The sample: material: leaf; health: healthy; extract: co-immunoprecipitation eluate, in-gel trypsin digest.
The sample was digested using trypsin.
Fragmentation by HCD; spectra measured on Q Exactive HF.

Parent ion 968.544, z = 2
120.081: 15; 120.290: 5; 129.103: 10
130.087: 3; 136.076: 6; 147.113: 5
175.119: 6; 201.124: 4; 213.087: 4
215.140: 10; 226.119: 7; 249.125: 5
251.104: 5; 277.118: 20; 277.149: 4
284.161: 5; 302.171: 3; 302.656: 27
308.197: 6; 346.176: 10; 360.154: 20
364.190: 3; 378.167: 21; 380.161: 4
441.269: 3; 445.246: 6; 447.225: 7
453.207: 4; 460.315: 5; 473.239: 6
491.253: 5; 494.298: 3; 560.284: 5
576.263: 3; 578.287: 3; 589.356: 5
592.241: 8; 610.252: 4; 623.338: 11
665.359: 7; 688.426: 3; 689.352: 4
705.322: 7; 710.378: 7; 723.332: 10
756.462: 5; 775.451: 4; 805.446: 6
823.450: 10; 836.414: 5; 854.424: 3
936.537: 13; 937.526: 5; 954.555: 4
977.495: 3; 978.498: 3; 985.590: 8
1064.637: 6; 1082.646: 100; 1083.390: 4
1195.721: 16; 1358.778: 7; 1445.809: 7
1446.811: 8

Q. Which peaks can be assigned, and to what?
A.
147.113  y1 +K
460.315  y4 +SLL
589.356  y5 +E
688.426  y6 +V
775.451  y7 +S
985.590  y9 +PL
1082.646  y10 +P
1195.721  y11 +L
1358.778  y12 +Y
1445.809  y13 +S
277.118  b2 +FE
378.167  b3 +T
491.253  b4 +L
578.287  b5 +S
854.424  b7 +YL
129.103  y1-H2O
130.087  y1-NH3
1064.637  y10-H2O
360.154  b3-H2O
473.239  b4-H2O
723.332  b6-H2O
836.414  b7-H2O
249.125  a2
201.124  internal-LS
215.140  internal-TL
251.104  internal-SY
284.161  internal-TLS-H2O
302.171  internal-TLS
308.197  internal-LPP
346.176  internal-LSY-H2O
364.190  internal-LSY
494.298  internal-PPLSV
623.338  internal-PPLSVE
120.081  immonium F
136.076  immonium Y
1446.811  y13 isotope

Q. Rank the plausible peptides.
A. FETLSYLPPLSVESLLK
Certainty: very high

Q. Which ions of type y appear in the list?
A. y1, y4, y5, y6, y7, y9, y10, y11, y12 and y13.

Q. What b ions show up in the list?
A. b2, b3, b4, b5 and b7.

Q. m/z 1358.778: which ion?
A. What appears at m/z 1358.778 is y12, namely the last 12 residues (YLPPLSVESLLK), charge 1+.

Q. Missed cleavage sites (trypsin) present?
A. It has none.